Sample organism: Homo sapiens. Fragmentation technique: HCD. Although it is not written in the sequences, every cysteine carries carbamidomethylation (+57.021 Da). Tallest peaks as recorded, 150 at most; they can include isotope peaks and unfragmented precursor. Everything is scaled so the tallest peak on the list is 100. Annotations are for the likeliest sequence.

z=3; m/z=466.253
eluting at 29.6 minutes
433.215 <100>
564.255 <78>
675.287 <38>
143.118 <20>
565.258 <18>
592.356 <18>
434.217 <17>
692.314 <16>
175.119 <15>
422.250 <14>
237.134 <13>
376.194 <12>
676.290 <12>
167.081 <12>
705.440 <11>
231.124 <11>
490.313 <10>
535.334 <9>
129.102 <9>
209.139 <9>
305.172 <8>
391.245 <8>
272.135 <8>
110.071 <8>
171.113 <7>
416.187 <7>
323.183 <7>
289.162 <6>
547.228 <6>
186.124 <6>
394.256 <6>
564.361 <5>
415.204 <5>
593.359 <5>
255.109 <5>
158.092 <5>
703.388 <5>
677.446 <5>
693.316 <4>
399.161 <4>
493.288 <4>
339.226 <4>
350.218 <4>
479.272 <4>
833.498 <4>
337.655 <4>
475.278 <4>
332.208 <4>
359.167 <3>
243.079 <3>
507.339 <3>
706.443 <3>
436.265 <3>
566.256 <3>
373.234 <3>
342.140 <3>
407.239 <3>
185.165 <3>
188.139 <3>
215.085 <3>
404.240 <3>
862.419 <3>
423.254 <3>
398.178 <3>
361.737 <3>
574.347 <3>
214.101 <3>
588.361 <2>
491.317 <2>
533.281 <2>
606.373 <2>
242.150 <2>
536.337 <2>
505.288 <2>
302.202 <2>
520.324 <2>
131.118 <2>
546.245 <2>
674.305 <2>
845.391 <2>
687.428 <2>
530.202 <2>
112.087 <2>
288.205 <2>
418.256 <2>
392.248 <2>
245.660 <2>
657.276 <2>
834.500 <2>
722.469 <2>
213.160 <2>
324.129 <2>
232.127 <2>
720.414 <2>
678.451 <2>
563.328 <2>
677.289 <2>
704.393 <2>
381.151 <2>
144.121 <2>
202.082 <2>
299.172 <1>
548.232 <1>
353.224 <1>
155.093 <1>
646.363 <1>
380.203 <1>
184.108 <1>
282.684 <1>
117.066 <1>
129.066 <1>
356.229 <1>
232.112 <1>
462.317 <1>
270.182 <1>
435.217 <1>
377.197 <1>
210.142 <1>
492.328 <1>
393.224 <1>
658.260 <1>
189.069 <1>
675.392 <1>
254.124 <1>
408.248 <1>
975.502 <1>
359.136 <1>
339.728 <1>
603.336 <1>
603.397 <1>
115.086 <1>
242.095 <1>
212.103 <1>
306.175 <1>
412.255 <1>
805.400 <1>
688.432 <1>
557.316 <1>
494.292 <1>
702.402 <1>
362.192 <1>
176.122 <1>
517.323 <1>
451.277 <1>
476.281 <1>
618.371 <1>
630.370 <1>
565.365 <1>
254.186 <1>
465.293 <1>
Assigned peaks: y1 (175.119); y2 (289.162); y3 (376.194); y4 (433.215); y5 (564.255); y6 (692.314); y7 (805.400); y8 (862.419); y9 (975.502); b2 (186.124); b3 (323.183); b4 (422.250); b5 (535.334); b6 (592.356); b7 (705.440); b7^2 (353.224); b8 (833.498); y1-NH3 (158.092); y2-NH3 (272.135); y3-NH3 (359.167); y4-H2O (415.204); y4-NH3 (416.187); y5-H2O (546.245); y5-NH3 (547.228); y6-H2O (674.305); y6-NH3 (675.287); y6-H2O^2 (337.655); y8-NH3 (845.391); b3-H2O (305.172); b4-H2O (404.240); b5-H2O (517.323); b6-H2O (574.347); b7-H2O (687.428); b8-H2O^2 (408.248); a4 (394.256); a5 (507.339); a6 (564.361); a7 (677.446); internal-IG-CO (143.118); internal-IG (171.113); internal-VI-CO (185.165); internal-MG (189.069); internal-SN (202.082); internal-HV-CO (209.139); internal-VI (213.160); internal-HV (237.134); internal-LQ (242.150); internal-VIG (270.182); internal-GLQ (299.172); internal-HVI (350.218); internal-HVIG (407.239); internal-IGLQ (412.255); immonium H (110.071); immonium R-NH3 (112.087); internal-IG-CO isotope (144.121); y1 isotope (176.122); internal-HV-CO isotope (210.142); b3-H2O isotope (306.175); y3 isotope (377.197); b4 isotope (423.254); y4 isotope (434.217); y4 2nd isotope (435.217); b5 isotope (536.337); y5-NH3 isotope (548.232); y5 isotope (565.258); a6 isotope (565.365); y5 2nd isotope (566.256); b6 isotope (593.359); y6-NH3 isotope (676.290); y6-NH3 2nd isotope (677.289); a7 isotope (678.451); b7-H2O isotope (688.432); y6 isotope (693.316); b7 isotope (706.443); b8 isotope (834.500)
Match: GKHVIGLQMGSNR (99%)
Modifications: none
Chemical formula: C58H101N21O17S
Theoretical neutral mass: 1395.7405 Da
Matched intensity: 76%
Cleavages seen: 11 of 12
Taxon: Homo sapiens
Measured neutral mass: 1395.737 Da
Residues the ladder does not order: G1-K2